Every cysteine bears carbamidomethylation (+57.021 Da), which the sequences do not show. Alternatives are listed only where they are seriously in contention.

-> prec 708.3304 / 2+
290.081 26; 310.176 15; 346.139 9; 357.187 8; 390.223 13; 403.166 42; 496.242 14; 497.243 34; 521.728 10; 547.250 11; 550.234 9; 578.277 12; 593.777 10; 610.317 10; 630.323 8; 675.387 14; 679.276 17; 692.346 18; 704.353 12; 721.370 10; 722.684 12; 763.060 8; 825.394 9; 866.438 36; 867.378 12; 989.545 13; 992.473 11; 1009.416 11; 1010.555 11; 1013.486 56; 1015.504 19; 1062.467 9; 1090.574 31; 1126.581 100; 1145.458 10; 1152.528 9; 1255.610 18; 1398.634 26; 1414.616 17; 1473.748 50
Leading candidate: CELFEQLGEYK
Match confidence: very strong
Calculated monoisotopic mass: 1414.6439 Da; Protein match: Albumin (ALB, P02768); Precursor neutral mass: 1414.646 Da
Peak labels:
  290.081 b2
  310.176 y2
  403.166 b3
  496.242 y4
  550.234 b4
  679.276 b5
  1013.486 y8
  1126.581 y9
  1255.610 y10

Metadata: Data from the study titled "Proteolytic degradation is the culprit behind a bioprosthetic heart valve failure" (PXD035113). The analysed material came from Homo sapiens. The protein sample was treated with trypsin for digestion. Acquisition was done on maXis.